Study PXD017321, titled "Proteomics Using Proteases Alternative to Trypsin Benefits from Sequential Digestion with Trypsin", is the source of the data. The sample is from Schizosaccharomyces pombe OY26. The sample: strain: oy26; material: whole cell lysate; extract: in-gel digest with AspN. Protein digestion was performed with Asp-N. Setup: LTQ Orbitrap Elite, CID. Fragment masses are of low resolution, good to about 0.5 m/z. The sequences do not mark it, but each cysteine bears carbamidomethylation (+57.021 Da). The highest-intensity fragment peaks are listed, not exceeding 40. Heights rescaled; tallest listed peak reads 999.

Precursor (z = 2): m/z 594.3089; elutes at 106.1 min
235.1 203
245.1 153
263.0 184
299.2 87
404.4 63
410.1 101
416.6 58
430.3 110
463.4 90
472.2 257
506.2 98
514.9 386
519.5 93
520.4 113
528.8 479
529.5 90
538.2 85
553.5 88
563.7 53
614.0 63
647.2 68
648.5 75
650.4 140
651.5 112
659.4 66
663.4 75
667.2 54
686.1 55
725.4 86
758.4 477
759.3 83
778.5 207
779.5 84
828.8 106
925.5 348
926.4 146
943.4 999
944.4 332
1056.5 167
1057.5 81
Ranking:
#1 DFFKGYGQIL, 0.99
Modifications: none
Chemical formula: C58H82N12O15
Theoretical neutral mass: 1186.6023 Da
Mass error: +0.8 ppm
Bonds covered: 6 of 9
Species: Schizosaccharomyces pombe
Neutral mass: 1186.603 Da
Order not fixed by the main ion series: D1-F2, G5-Y6, G7-Q8
Fragment assignments: 235.1: a2, 245.1: b2-18 or y2, 263.0: b2, 410.1: b3, 430.3: y4, 463.4: y8^2 or b8-18^2, 472.2: b8^2, 528.8: b9^2, 538.2: b4, 650.4: y6, 758.4: b6, 759.3: b6 M+1, 778.5: y7, 779.5: y7 M+1, 925.5: y8, 943.4: b8, 944.4: b8 M+1, 1056.5: b9, 1057.5: b9 M+1